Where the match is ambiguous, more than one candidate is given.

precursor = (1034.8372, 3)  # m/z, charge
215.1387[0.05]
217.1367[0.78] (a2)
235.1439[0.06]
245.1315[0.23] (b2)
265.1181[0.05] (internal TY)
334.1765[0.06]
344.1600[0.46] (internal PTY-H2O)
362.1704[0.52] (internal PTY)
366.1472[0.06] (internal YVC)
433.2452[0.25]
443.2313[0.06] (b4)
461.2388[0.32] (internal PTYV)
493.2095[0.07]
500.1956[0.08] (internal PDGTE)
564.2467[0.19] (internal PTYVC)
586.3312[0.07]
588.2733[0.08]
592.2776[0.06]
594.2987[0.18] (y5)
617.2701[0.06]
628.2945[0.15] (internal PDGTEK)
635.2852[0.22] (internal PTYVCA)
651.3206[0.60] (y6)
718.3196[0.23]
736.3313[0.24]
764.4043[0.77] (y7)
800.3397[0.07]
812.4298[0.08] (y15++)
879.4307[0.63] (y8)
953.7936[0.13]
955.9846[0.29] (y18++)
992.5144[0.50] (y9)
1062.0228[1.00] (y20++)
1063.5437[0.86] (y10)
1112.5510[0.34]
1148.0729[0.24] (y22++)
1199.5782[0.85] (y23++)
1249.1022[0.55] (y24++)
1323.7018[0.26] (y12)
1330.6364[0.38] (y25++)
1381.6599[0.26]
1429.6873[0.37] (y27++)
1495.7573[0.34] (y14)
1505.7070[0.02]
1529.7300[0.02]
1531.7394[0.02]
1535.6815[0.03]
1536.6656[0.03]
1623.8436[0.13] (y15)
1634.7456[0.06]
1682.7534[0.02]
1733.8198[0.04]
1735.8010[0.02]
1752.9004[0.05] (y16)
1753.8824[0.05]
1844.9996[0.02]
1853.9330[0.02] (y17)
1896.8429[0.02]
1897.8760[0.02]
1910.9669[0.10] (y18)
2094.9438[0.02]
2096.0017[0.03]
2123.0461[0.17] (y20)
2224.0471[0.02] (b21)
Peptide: MLPTYVCATPDGTEKGDFLALDLGGTNFR (confidence 99%)
Mods: none
Calculated monoisotopic mass: 3101.4838 Da
Error: +1.9 ppm
Intensity explained: 82%
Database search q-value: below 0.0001
Precursor neutral mass: 3101.490 Da
Order not fixed by the main ion series: M1-L2, P3-T4, A8-T9, P10-D11, G16-D17, F18-L19, G25-R29

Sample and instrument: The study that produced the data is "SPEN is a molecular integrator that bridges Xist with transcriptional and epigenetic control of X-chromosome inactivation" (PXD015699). The sample comes from Mus musculus. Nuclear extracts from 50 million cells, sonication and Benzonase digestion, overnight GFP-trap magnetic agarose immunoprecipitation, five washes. Sample details: material: nuclear extract; extract: GFP-trap immunoprecipitate. Digestion: trypsin. Instrument: Q Exactive HF-X, HCD.